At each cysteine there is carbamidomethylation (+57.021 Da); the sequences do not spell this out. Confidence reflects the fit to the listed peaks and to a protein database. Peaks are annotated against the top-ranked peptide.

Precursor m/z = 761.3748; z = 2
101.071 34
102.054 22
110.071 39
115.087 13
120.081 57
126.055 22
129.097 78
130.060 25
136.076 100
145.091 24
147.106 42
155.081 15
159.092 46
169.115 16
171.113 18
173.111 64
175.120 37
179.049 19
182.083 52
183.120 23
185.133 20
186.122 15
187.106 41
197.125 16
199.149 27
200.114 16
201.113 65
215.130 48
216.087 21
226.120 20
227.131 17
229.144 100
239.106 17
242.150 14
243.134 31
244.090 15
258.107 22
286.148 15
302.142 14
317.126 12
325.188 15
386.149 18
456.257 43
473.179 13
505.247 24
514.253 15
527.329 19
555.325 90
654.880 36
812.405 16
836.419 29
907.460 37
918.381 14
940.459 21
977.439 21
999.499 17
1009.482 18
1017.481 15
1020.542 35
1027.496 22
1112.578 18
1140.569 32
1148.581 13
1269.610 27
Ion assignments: [(101.071, "imm Q"), (102.054, "imm E"), (136.076, "imm Y"), (182.083, "y1"), (386.149, "int(PCQ)"), (456.257, "b4"), (473.179, "int(PCQS)"), (505.247, "b9-18(2+)"), (514.253, "b9(2+)"), (527.329, "a5"), (555.325, "b5"), (812.405, "b7"), (940.459, "b8"), (999.499, "a9"), (1009.482, "b9-18"), (1027.496, "b9"), (1112.578, "a10"), (1140.569, "b10"), (1269.610, "b11")]
Matches: {"GRLEVPCQSLEAY": 0.99}
Theoretical neutral mass: 1520.7293 Da
Error: +3.8 ppm
Cleavages seen: 8 of 12
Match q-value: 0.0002
Protein: Mucin-5B (MUC5B, Q9HC84)
Position in protein: 5322-5334
Organism: Homo sapiens
Specificity: one end was not made by the enzyme
Order taken from the database: G1-E4, P6-C7

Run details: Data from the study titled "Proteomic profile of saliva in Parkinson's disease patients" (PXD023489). In terms of species, the sample is from Homo sapiens. Conditions of this sample: material: saliva. Proteins were cut into peptides with trypsin. The mass spectrometer was Q Exactive.